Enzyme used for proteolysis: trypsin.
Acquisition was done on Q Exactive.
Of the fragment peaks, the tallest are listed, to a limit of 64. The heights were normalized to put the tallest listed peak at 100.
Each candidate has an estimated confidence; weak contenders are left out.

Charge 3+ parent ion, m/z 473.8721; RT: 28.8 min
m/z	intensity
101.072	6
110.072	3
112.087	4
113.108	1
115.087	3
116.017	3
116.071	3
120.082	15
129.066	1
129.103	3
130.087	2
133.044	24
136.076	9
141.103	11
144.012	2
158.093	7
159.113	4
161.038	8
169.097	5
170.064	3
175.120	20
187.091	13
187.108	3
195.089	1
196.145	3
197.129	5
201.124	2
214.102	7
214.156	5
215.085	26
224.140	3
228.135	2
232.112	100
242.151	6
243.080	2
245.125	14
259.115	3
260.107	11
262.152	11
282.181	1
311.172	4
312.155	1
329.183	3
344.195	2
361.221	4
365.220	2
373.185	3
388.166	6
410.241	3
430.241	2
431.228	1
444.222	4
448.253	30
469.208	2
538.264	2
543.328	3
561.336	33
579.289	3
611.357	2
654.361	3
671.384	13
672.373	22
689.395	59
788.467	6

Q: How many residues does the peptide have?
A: A total of 11 residues.

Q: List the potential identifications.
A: TRDAYC[Carbamidomethyl]DFESR
Est. probability: 99%
Competing matches: none

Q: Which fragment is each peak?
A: 112.087 immonium R-17; 120.082 immonium F; 133.044 immonium C(cam); 136.076 immonium Y; 158.093 y1-17; 175.120 y1; 214.102 b4-17^2+; 245.125 y2-17; 262.152 y2; 373.185 b3; 444.222 b4; 538.264 y4
Probable co-eluting peptide: C[Carbamidomethyl]VQLSVSR [z=2] - 260.107 b2; 361.221 y3; 388.166 b3; 448.253 y4; 561.336 y5; 689.395 y6; 788.467 y7